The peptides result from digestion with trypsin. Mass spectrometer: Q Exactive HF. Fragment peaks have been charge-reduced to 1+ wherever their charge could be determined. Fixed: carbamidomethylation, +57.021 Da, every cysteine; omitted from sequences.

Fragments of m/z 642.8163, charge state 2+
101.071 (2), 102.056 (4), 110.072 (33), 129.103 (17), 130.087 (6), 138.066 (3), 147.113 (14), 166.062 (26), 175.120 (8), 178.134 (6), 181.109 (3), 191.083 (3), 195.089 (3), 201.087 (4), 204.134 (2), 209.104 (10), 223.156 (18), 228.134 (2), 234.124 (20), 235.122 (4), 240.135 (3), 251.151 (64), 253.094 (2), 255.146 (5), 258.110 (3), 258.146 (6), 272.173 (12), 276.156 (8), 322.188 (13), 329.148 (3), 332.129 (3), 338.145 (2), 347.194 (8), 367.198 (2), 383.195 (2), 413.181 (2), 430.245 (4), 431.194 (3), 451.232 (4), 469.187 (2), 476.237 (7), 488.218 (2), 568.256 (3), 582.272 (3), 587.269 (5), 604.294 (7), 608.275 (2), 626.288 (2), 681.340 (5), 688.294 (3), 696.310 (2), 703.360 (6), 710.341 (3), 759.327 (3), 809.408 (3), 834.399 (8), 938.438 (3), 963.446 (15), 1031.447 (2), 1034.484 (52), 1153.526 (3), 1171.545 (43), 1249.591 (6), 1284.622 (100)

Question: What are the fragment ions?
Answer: y1 (147.113) | y2 (276.156) | y3 (347.194) | y4 (476.237) | y5 (604.294) | y6 (703.360) | y7 (834.399) | y8 (963.446) | y9 (1034.484) | y10 (1171.545) | b2 (251.151) | b3 (322.188) | b4 (451.232) | b5 (582.272) | b6 (681.340) | b8 (938.438) | y1-H2O (129.103) | y1-NH3 (130.087) | y2-H2O (258.146) | y5-NH3 (587.269) | y10-H2O (1153.526) | a2 (223.156) | parent (1284.622) | internal-HA-CO (181.109) | internal-AE (201.087) | internal-HA (209.104) | internal-VQ (228.134) | internal-QE (258.110) | internal-QEA (329.148) | internal-AEM (332.129) | internal-HAE (338.145) | internal-AEMV (431.194) | internal-HAEM (469.187) | internal-EMVQ (488.218) | imm. Q (101.071) | imm. E (102.056) | imm. H (110.072)

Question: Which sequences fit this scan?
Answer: LHAEMVQEAEK
Est. probability: 99%